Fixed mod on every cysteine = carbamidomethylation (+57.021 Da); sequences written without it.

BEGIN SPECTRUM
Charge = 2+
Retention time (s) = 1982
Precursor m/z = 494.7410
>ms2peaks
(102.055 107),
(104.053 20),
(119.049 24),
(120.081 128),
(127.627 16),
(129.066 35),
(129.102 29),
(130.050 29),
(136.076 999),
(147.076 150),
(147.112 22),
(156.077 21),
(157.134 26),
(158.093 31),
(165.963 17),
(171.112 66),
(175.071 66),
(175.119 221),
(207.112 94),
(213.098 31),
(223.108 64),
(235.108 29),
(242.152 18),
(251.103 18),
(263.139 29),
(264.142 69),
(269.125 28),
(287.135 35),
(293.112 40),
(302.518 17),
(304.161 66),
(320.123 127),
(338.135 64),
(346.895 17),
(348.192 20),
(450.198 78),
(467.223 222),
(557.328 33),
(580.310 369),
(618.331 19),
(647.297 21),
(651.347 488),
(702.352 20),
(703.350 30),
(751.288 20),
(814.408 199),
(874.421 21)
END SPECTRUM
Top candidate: SSYAIYER, 99%
Modified residues: none; Error: +1.3 ppm; Share of listed intensity explained: 81%; Bond coverage: 6 of 7; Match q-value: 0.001; Measured neutral mass: 987.467 Da; Cleavage: one end was not made by the enzyme; Residues whose order the peaks leave open: none
Ion assignments: y1 +R at 175.12, y2 +E at 304.16, y3 +Y at 467.22, y4 +I at 580.31, y5 +A at 651.35, y6 +Y at 814.41, b2 +SS at 175.07, b3 +Y at 338.14, y1-NH3 at 158.09, y2-NH3 at 287.14, y3-NH3 at 450.20, b3-H2O at 320.12, a2 at 147.08, internal YA-CO at 207.11, internal SY-CO at 223.11, internal YA at 235.11, internal SY at 251.10, internal YE at 293.11, internal YAI at 348.19, imm E at 102.06, imm Y at 136.08

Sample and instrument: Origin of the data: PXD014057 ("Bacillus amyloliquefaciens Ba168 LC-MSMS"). The sample was taken from Bacillus amyloliquefaciens. Experimental condition: strain: Ba168 (CGMCC 6462); material: culture supernatant proteins; medium: inorganic nitrogen medium (glucose, ammonium sulfate); time: 72 h; extract: ammonium sulfate precipitate, tryptic digest. Digestion protease: trypsin. These spectra were measured on Q Exactive.